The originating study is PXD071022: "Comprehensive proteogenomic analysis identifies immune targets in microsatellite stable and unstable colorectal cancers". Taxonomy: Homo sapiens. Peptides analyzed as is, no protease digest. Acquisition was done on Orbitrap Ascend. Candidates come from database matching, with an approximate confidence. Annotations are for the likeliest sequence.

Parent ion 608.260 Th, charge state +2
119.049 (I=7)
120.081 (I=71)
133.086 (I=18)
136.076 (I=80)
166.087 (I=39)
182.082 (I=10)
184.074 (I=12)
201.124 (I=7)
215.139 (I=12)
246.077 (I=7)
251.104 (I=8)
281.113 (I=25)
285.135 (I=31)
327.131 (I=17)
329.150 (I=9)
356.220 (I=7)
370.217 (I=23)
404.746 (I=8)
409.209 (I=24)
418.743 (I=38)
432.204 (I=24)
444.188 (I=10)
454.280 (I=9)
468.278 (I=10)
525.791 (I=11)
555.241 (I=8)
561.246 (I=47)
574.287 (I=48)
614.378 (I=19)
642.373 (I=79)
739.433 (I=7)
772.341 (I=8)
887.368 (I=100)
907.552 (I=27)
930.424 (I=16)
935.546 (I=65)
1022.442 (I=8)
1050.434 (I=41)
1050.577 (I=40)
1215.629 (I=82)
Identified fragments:
120.081: imm. F
136.076: imm. Y
166.087: y1+
285.135: b2+
327.131: internal PND
329.150: y2+
432.204: b3+
444.188: b7++
561.246: b4+
772.341: b6+
887.368: b7+
1022.442: a8+
1050.434: b8+
Top hit: FHFEPNDYF [99%]
Mods: none
Share of listed intensity explained: 44%
Bonds covered: 6 of 8
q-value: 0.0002
Protein: Nucleosome assembly protein 1-like 4 (NAP1L4, Q99733)
Species: Homo sapiens
Stretches of unproven order: F1-H2, P5-N6
Likely interfering peptide: APFRGLPPVDF [z=2] - y2+ 281.113, y5+ 574.287, b6+ 642.373, b9+ 935.546, b10+ 1050.577